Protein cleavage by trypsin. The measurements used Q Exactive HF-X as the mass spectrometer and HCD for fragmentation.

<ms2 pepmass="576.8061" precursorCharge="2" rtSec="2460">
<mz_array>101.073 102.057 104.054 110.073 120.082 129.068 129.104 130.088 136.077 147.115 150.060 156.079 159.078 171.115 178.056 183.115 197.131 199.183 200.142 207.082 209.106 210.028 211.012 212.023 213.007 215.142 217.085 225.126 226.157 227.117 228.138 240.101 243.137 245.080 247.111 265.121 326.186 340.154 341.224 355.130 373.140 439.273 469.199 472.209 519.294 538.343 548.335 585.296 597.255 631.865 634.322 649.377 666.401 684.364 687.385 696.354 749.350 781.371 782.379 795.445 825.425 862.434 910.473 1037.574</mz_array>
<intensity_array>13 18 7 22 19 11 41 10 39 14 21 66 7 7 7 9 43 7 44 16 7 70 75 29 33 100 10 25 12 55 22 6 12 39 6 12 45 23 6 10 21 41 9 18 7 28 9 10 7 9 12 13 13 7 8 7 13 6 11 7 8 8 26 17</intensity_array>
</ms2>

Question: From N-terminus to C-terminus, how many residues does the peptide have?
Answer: It contains 10 residues.

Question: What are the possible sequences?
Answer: EIDEQVIVAH
Est. probability: 0.99

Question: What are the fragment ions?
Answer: immonium Q 101.07; a_1 102.06; immonium H 110.07; y_1 156.08; y_2-H2O 209.11; a_2 215.14; b_2-H2O 225.13; y_2 227.12; b_2 243.14; y_3 326.19; b_3-H2O 340.15; int(QVI) 341.22; int(DEQ-H2O) 355.13; int(DEQ) 373.14; y_4 439.27; b_4-H2O 469.20; int(DEQV) 472.21; y_5 538.34; b_5-H2O 597.26; y_6-NH3 649.38; y_6 666.40; y_7 795.45; y_8 910.47

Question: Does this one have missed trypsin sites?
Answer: Count: 0.